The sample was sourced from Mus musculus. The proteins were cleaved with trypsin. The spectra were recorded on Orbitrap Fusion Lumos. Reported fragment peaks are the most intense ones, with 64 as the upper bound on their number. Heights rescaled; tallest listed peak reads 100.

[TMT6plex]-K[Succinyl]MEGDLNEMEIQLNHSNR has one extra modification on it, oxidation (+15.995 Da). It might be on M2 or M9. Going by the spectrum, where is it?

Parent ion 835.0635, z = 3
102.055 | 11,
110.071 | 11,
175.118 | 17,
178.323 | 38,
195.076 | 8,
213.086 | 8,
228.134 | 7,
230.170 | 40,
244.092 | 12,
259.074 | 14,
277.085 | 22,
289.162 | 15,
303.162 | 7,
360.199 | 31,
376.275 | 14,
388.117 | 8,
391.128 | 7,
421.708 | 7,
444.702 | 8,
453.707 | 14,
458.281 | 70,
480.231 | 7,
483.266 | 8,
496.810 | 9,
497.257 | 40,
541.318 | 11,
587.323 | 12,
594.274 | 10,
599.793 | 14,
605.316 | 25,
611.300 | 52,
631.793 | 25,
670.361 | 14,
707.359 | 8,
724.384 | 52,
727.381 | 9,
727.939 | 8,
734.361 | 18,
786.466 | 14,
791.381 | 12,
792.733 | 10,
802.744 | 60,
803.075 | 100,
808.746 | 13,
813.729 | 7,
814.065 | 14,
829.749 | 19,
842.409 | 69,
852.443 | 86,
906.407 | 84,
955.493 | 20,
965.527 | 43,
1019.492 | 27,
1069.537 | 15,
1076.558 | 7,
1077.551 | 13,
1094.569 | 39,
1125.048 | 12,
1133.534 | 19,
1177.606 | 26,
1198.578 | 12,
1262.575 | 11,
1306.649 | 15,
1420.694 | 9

Take b8++ at 631.793, b5+ at 906.407 and b6+ at 1019.492: this evidence fits M2 and not M9. Position of the modification: M2. Written out: [TMT6plex]-K[Succinyl]M[Oxidation]EGDLNEMEIQLNHSNR.

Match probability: 0.90
Fragment annotation: 102.06 is imm(E); 110.07 is imm(H); 175.12 is y1+; 230.17 is cleaved tag; 289.16 is y2+; 303.16 is b2++; 444.70 is b5-H2O++; 453.71 is b5++; 458.28 is b1+; 541.32 is b2-CH4SO+; 605.32 is b2+; 631.79 is b8++; 670.36 is b3-CH4SO+; 727.38 is b4-CH4SO+; 734.36 is b3+; 791.38 is b4+; 813.73 is precursor-CH4SO+++; 814.07 is precursor-CH4SO+++ 13C; 842.41 is b5-CH4SO+; 906.41 is b5+; 955.49 is b6-CH4SO+; 1019.49 is b6+; 1069.54 is b7-CH4SO+; 1133.53 is b7+; 1198.58 is b8-CH4SO+; 1262.58 is b8+